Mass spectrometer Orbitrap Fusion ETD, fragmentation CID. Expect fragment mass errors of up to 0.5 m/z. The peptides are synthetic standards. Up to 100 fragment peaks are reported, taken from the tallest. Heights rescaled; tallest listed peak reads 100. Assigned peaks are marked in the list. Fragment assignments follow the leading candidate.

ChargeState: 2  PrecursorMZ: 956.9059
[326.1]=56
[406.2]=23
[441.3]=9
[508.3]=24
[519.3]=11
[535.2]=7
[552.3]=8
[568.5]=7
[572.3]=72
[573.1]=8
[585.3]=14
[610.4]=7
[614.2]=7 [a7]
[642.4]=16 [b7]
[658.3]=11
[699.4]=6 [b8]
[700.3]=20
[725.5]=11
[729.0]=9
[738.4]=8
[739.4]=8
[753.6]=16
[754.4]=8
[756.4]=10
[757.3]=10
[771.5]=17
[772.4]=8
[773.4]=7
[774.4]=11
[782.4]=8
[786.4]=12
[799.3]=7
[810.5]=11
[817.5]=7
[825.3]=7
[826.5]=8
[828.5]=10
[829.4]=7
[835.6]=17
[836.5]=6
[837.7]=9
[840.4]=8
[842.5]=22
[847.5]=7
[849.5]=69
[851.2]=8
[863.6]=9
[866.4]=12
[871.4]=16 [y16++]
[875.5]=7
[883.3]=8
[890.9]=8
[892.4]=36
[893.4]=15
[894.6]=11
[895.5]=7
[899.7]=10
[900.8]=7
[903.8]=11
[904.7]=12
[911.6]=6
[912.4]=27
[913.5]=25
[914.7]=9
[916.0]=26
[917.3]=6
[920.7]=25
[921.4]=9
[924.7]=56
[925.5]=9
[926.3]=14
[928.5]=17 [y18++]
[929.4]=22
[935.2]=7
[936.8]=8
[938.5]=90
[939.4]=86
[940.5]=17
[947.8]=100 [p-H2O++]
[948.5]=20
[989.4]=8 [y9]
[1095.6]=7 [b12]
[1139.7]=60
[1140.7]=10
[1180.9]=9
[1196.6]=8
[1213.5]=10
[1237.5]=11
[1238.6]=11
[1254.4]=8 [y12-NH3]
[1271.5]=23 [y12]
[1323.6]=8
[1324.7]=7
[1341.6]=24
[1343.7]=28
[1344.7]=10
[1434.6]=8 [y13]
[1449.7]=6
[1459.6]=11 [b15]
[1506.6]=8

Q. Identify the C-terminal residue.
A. Tyrosine, Y.

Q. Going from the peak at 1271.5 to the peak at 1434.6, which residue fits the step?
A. The step is 163.1; tyrosine (Y) has residue mass 163.1 and matches it.

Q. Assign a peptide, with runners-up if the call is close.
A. GGGHVAYGPQGNGC[Carbamidomethyl]FSQGY
Confidence: confident, 98%